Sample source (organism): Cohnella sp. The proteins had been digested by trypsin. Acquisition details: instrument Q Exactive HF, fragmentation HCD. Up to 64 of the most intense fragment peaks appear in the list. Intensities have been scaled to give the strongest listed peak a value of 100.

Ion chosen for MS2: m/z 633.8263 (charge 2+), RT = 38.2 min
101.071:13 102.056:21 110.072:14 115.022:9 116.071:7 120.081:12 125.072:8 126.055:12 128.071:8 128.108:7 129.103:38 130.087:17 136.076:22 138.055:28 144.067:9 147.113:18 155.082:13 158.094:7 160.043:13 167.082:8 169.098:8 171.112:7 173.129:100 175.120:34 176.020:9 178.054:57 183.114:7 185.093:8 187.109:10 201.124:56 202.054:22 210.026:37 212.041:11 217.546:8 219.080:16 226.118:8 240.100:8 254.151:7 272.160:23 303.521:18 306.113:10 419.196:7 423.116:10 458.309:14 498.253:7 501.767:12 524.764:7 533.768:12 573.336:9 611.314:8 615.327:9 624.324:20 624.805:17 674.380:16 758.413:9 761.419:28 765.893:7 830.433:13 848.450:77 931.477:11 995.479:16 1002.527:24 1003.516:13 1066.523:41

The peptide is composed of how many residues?
Residue count: 12.

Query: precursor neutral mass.
From (m/z − 1.00728) × 2 we get 1265.638 Da.

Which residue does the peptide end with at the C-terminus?
R = arginine.

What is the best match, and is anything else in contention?
1. TVAM(+15.99)SSTDGLIR: confident

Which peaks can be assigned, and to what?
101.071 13 n/a
102.056 21 n/a
110.072 14 n/a
115.022 9 n/a
116.071 7 n/a
120.081 12 n/a
125.072 8 n/a
126.055 12 n/a
128.071 8 n/a
128.108 7 n/a
129.103 38 n/a
130.087 17 n/a
136.076 22 n/a
138.055 28 n/a
144.067 9 n/a
147.113 18 n/a
155.082 13 n/a
158.094 7 y1-NH3
160.043 13 n/a
167.082 8 n/a
169.098 8 n/a
171.112 7 int. VA
173.129 100 a2
175.120 34 y1
176.020 9 n/a
178.054 57 n/a
183.114 7 b2-H2O
185.093 8 n/a
187.109 10 n/a
201.124 56 b2
202.054 22 n/a
210.026 37 n/a
212.041 11 n/a
217.546 8 n/a
219.080 16 int. AM(+15.99)
226.118 8 n/a
240.100 8 n/a
254.151 7 b3-H2O
272.160 23 b3
303.521 18 n/a
306.113 10 int. AM(+15.99)S
419.196 7 b4
423.116 10 n/a
458.309 14 y4
498.253 7 y9^2+
501.767 12 y10-CH4SO^2+
524.764 7 y10-H2O^2+
533.768 12 y10^2+
573.336 9 y5
611.314 8 n/a
615.327 9 n/a
624.324 20 n/a
624.805 17 n/a
674.380 16 y6
758.413 9 n/a
761.419 28 y7
765.893 7 n/a
830.433 13 y8-H2O
848.450 77 y8
931.477 11 n/a
995.479 16 y9
1002.527 24 y10-CH4SO
1003.516 13 n/a
1066.523 41 y10

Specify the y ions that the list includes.
y1, y4, y5, y6, y7, y8, y9 and y10.

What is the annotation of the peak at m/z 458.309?
m/z 458.309 corresponds to y4, i.e. the last 4 residues (GLIR), charge 1+.

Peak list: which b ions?
b2, b3 and b4.